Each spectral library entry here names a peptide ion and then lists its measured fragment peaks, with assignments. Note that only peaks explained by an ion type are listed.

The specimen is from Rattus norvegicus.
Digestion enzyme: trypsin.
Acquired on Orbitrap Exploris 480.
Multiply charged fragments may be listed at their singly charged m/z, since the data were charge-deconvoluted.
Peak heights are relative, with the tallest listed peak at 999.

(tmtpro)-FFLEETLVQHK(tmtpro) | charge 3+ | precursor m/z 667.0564
	[110.071,342] Imm-H
	[120.080,228] Imm-F
	[294.692,236] y2++
	[305.213,255] cleaved tag
	[350.208,170] y3-NH3++
	[451.319,999] y1
	[452.281,223] b1
	[588.377,532] y2
	[599.350,461] b2
	[698.426,124] y3-H2O
	[699.409,105] y3-NH3
	[712.434,379] b3
	[716.435,130] y3
	[815.501,104] y4
	[841.476,482] b4
	[970.518,413] b5
	[1053.555,256] b6-H2O
	[1071.566,330] b6
	[1166.635,84] b7-H2O
	[1184.646,64] b7
Posterior probability: 99%

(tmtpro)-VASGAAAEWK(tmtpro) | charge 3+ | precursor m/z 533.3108
	[115.086,67] internal-AA-CO
	[143.081,59] internal-AA
	[159.091,547] Imm-W
	[201.086,112] internal-AE
	[305.214,162] cleaved tag
	[376.288,67] a1
	[404.282,145] b1
	[451.319,995] y1
	[475.319,68] b2
	[544.340,66] b3-H2O
	[562.350,69] b3
	[619.372,768] b4
	[637.398,475] y2
	[662.414,150] a5
	[690.409,999] b5
	[748.430,53] y3-H2O
	[761.445,455] b6
	[766.440,65] y3
	[832.483,57] b7
	[837.476,44] y4
	[961.527,130] b8
Posterior probability: 99%

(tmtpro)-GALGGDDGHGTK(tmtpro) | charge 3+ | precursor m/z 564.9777
	[110.071,999] Imm-H
	[167.092,92] internal-GH-CO
	[195.087,80] internal-GH
	[305.214,142] cleaved tag
	[362.236,48] b1
	[405.278,57] a2
	[433.273,84] b2
	[451.319,393] y1
	[542.773,43] b9++
	[546.356,113] b3
	[552.367,294] y2
	[609.387,501] y3
	[746.446,103] y4
	[775.426,102] b6
	[890.453,173] b7
	[947.474,343] b8
Posterior probability: 99%

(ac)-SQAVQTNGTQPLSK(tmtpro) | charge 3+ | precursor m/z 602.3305
	[230.113,97] a2
	[240.097,763] b2-H2O
	[258.109,499] b2
	[305.214,218] cleaved tag
	[329.145,783] b3
	[374.747,103] y4++
	[428.213,101] b4
	[451.319,822] y1
	[538.351,918] y2
	[651.436,222] y3
	[748.487,999] y4
Posterior probability: 99%

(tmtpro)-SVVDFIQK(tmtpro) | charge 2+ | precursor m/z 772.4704
	[120.080,107] Imm-F
	[305.213,590] cleaved tag
	[392.246,424] b1
	[451.319,999] y1
	[463.319,166] a2
	[491.315,212] b2
	[579.377,333] y2
	[590.381,286] b3
	[692.461,217] y3
	[705.408,966] b4
	[839.529,452] y4
	[852.478,348] b5
	[965.560,584] b6
	[1093.616,172] b7
Posterior probability: 99%

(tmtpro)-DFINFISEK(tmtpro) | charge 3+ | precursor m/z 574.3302
	[120.080,999] Imm-F
	[305.213,73] cleaved tag
	[420.239,90] b1
	[451.319,305] y1
	[539.311,51] a2
	[567.308,299] b2
	[649.377,44] y3-H2O
	[667.392,484] y3
	[680.392,201] b3
	[766.444,86] a4
	[794.434,682] b4
	[913.510,54] a5
	[941.501,173] b5
Posterior probability: 99%